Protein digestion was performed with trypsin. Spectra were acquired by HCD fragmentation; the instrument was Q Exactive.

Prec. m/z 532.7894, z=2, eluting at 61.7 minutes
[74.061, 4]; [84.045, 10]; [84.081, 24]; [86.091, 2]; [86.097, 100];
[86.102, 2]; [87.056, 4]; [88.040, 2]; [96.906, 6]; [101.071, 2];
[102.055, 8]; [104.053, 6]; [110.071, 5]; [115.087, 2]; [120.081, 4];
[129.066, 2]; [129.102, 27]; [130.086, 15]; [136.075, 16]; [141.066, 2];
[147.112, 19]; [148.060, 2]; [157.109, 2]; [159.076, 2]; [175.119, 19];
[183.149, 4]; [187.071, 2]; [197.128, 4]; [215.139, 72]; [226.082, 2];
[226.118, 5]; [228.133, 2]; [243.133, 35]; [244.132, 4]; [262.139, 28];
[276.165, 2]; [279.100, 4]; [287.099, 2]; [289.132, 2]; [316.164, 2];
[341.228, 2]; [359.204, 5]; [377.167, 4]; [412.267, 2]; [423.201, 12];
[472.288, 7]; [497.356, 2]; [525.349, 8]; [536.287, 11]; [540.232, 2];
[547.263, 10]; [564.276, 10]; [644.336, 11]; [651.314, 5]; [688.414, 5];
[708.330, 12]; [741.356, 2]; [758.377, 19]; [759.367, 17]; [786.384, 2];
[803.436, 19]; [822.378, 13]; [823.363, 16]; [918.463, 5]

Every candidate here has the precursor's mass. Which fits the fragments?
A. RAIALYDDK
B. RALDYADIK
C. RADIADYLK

Answer: A (RAIALYDDK).

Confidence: 99%
Assignments: 84.081 immonium K-17, 86.097 immonium L/I, 88.040 immonium D, 129.102 y1-18, 130.086 y1-17, 136.075 immonium Y, 147.112 y1, 244.132 y2-18, 262.139 y2, 341.228 b3, 377.167 y3, 412.267 b4, 497.356 a5, 525.349 b5, 540.232 y4, 688.414 b6, 803.436 b7, 918.463 b8